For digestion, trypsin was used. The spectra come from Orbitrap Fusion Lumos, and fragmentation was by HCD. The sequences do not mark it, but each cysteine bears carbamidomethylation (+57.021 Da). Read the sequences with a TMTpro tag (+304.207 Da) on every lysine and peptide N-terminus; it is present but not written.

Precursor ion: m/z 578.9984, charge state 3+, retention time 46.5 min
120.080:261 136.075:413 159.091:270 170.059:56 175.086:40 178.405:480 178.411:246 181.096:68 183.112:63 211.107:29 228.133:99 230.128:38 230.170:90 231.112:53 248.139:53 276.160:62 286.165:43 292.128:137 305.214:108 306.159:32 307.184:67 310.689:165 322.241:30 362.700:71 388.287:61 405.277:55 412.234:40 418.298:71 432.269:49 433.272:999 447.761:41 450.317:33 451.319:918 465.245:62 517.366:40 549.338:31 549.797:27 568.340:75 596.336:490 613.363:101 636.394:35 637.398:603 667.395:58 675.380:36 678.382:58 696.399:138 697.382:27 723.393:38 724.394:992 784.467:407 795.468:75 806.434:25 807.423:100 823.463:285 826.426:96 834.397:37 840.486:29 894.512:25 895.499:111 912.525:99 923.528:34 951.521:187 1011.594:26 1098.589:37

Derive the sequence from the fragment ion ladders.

The precursor appears at m/z 578.9984 with charge 3+; its neutral mass is 1733.973 Da.

The y series goes from the C-terminus, and its starting value is water plus a proton (19.018):
y1 451.319: +432.301 = K(+304.21)
y2 637.398: +186.079 = W
y3 784.467: +147.069 = F
y4 912.525: +128.058 = Q
y5 1011.594: +99.069 = V
Remaining mass between the last y ion and MH+: 723.39 = an unread stretch

b ions, from the N-terminus, starting at a proton (1.007):
b1 433.272: +432.265 = Q with the terminal +304.21
b2 596.336: +163.064 = Y
b3 724.394: +128.058 = Q
b4 823.463: +99.069 = V
b5 951.521: +128.058 = Q
b6 1098.589: +147.068 = F
Last b ion to whole peptide (MH+, less water): 618.38 = a gap, perhaps K(+304.21) + W

Answer: the peptide is QYQVQFWK, with calculated mass 1733.975 Da.

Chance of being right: 99%
Interpreted peaks: 451.319 (y(1)), 637.398 (y(2)), 784.467 (y(3)), 912.525 (y(4)), 1011.594 (y(5)), 433.272 (b(1)), 596.336 (b(2)), 724.394 (b(3)), 823.463 (b(4)), 951.521 (b(5)), 1098.589 (b(6)), 310.689 (y(2)-NH3²⁺), 894.512 (y(4)-H2O), 895.499 (y(4)-NH3), 806.434 (b(4)-NH3), 405.277 (a(1)), 568.340 (a(2)), 696.399 (a(3)), 795.468 (a(4)), 923.528 (a(5)), 228.133 (int. QV), 292.128 (int. YQ), 120.080 (Imm-F), 136.075 (Imm-Y), 159.091 (Imm-W), 305.214 (intact tag)